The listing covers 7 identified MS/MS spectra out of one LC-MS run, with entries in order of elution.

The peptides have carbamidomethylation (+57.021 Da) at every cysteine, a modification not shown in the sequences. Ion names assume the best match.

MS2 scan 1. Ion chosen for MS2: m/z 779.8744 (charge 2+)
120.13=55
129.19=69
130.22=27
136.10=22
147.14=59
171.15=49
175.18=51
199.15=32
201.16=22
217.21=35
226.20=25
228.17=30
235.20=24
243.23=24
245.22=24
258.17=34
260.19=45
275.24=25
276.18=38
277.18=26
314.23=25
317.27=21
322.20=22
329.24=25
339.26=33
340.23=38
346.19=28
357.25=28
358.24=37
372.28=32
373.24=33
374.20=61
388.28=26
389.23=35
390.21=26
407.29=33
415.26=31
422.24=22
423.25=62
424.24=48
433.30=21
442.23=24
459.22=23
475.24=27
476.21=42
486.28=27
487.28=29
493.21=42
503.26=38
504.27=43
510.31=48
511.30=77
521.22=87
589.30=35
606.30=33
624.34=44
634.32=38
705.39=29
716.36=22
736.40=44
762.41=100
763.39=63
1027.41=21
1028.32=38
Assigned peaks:
147.14,y1
275.24,y2
389.23,y3
1027.41,y9
199.15,b2
346.19,b3
433.30,b4
129.19,y1-18
415.26,b4-18
716.36,b7-18
171.15,a2
120.13,F immonium
136.10,Y immonium
Proposed peptide: TPFSVSDADSYNKK
P(correct): 0.99
Monoisotopic mass: 1557.7311 Da | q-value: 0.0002

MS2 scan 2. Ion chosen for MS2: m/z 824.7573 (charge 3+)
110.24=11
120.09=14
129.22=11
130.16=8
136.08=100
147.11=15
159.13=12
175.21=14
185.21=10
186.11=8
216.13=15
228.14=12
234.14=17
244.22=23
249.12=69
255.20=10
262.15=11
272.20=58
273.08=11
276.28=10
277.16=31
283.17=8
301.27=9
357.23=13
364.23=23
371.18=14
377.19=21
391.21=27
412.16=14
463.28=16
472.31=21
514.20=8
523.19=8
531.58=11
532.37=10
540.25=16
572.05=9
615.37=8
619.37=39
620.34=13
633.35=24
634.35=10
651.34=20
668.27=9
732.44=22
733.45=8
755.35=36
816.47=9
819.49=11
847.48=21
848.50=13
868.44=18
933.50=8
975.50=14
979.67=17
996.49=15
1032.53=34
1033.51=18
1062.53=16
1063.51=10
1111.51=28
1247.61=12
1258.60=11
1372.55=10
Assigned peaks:
175.21,y1
272.20,y2
371.18,y3
472.31,y4
619.37,y5
732.44,y6
847.48,y7
975.50,y8
1032.53,y9
1247.61,y11
364.23,b3
463.28,b4
651.34,b6
819.49,b8
933.50,b9
1062.53,b10
615.37,y11-18^2+
996.49,y18-18^2+
633.35,b6-18
120.09,F immonium
136.08,Y immonium
620.34,y5 isotope
634.35,b6-18 isotope
733.45,y6 isotope
848.50,y7 isotope
1033.51,y9 isotope
1063.51,b10 isotope
Proposed peptide: LLHVSTPANEYSQGQDIFTVPR
P(correct): 0.99
Monoisotopic mass: 2471.2445 Da | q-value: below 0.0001

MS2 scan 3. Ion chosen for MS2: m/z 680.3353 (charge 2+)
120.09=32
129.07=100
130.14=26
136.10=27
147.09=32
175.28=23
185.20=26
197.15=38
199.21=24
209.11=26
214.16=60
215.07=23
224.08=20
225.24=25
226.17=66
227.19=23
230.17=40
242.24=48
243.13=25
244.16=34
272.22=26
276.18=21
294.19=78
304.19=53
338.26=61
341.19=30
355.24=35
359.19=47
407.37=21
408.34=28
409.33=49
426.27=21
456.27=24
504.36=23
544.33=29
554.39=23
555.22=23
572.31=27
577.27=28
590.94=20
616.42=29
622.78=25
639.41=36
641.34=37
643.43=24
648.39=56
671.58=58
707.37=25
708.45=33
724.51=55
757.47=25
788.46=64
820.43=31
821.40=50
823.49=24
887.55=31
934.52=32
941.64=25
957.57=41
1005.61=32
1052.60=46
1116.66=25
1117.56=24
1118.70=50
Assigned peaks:
147.09,y1
294.19,y2
407.37,y3
554.39,y4
641.34,y5
788.46,y6
887.55,y7
1116.66,y9
622.78,y10^2+
244.16,b2
359.19,b3
572.31,b5
129.07,y1-18
276.18,y2-18
226.17,b2-18
341.19,b3-18
456.27,b4-17
555.22,b5-17
544.33,a5
671.58,p-18^2+
120.09,F immonium
Proposed peptide: DKDNVFSFIM(ox)K
P(correct): 0.99
Monoisotopic mass: 1358.6540 Da | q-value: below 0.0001

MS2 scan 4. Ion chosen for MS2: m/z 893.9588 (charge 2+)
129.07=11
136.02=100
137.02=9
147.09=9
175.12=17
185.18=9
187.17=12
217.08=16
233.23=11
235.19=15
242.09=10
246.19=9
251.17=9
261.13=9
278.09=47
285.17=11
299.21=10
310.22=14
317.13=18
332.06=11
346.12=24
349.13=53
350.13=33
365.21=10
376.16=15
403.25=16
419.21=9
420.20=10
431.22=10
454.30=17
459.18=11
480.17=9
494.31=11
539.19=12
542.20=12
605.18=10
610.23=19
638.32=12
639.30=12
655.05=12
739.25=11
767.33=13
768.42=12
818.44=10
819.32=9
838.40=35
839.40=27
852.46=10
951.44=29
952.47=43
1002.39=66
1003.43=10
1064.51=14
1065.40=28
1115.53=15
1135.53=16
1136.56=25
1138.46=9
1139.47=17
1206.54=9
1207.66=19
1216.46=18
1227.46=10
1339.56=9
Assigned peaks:
175.12,y1
246.19,y2
454.30,y4
638.32,y6
767.33,y7
838.40,y8
951.44,y9
1064.51,y10
1135.53,y11
1206.54,y12
480.17,b5
818.44,b9-18
1002.39,b11-18
299.21,y3-18 or b4-18
317.13,y3 or b4
136.02,Y immonium
1003.43,b11-18 isotope
Proposed peptide: GGSDYTAALLAEALHAAR
P(correct): 0.99
Monoisotopic mass: 1785.9010 Da | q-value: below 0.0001

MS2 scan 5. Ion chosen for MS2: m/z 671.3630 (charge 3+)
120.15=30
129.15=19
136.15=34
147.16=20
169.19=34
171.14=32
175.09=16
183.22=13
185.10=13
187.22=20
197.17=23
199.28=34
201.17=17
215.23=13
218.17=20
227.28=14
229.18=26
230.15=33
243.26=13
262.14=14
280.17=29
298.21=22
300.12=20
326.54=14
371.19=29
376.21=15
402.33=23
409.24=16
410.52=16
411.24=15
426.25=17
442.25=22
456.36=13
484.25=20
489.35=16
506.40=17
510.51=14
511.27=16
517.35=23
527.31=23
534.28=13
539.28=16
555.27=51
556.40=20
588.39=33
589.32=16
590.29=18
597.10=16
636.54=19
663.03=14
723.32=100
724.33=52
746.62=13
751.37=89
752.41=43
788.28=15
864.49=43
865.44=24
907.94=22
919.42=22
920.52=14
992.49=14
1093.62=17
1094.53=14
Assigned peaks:
147.16,y1
218.17,y2
402.33,y4
517.35,y5
588.39,y6
751.37,y7
376.21,y7^2+
864.49,y8
992.49,y9
1093.62,y10
597.10,y11^2+
169.19,b2
371.19,b4
442.25,b5
555.27,b6
723.32,b8
919.42,b10
511.27,b11^2+
129.15,y1-18
201.17,y2-17
636.54,y12-18^2+
527.31,a6
136.15,Y immonium
556.40,b6 isotope
589.32,y6 isotope
724.33,b8 isotope
752.41,y7 isotope
865.44,y8 isotope
920.52,b10 isotope
1094.53,y10 isotope
Proposed peptide: APSDALPAPVTQIYADALAK
P(correct): 0.99
Monoisotopic mass: 2011.0626 Da | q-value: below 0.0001

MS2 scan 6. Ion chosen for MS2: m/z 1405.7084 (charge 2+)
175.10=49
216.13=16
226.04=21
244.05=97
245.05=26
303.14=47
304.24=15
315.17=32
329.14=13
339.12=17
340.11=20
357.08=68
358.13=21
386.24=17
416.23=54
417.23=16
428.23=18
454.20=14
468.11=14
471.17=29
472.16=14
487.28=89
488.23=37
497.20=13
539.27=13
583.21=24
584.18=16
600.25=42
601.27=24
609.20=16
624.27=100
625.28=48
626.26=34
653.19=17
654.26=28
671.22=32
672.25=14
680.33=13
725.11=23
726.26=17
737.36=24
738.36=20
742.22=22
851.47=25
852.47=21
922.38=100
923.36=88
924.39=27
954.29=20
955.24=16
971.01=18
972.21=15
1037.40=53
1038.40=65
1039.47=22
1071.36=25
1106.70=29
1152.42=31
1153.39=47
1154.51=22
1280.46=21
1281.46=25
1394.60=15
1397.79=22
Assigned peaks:
175.10,y1
303.14,y2
416.23,y3
487.28,y4
624.27,y5
737.36,y6
851.47,y7
922.38,y8
1037.40,y9
1152.42,y10
244.05,b2
357.08,b3
471.17,b4
600.25,b5
671.22,b6
742.22,b7
226.04,b2-18
339.12,b3-18
340.11,b3-17
454.20,b4-17
583.21,b5-17
653.19,b6-18
654.26,b6-17
954.29,b9-18
216.13,a2
329.14,a3
358.13,b3 isotope
417.23,y3 isotope
488.23,y4 isotope
625.28,y5 isotope
672.25,b6 isotope
Proposed peptide: NELNEAAETLANFLKDDANIHAIQR
P(correct): 0.99
Monoisotopic mass: 2809.3995 Da | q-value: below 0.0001

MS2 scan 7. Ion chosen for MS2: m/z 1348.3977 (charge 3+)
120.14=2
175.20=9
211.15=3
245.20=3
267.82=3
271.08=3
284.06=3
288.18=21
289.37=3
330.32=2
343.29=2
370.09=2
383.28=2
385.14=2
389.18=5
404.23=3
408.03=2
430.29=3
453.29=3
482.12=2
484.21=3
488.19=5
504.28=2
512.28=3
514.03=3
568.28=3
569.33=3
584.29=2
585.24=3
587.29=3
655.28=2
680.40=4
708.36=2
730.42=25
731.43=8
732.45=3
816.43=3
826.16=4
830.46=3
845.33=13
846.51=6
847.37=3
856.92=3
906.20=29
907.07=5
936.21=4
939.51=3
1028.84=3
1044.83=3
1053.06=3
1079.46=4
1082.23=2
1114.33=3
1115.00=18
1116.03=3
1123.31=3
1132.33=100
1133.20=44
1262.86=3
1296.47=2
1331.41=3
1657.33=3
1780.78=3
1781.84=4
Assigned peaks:
175.20,y1
288.18,y2
504.28,y4
730.42,y6
845.33,y7
680.40,y12^2+
906.20,y16^2+
1132.33,y20^2+
1331.41,y24^2+
1115.00,y30^3+
389.18,b4
488.19,b5
587.29,b6
830.46,b8
1780.78,b17
939.51,b18^2+
1657.33,b31^2+
271.08,y2-17
569.33,b6-18
731.43,y6 isotope
846.51,y7 isotope
1781.84,b17 isotope
Proposed peptide: SGDEVVDQVVRPTGLLDPIIEVRPVATQVDDLLSEIR
P(correct): 0.90
Monoisotopic mass: 4042.1586 Da | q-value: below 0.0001

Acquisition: Species sampled: Salmonella phage SPN3US. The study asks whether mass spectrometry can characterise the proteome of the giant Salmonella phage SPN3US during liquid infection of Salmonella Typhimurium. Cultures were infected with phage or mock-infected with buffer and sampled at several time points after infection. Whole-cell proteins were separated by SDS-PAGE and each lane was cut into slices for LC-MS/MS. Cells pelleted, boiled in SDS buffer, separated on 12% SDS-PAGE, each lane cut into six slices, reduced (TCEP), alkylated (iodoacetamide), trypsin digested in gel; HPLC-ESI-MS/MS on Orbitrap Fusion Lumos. Sample conditions: material: cells; medium: M9CA medium with glucose. Proteolytic enzyme: trypsin. Measured on Orbitrap Fusion Lumos. Low-resolution MS/MS; allow 0.5 m/z on fragment masses.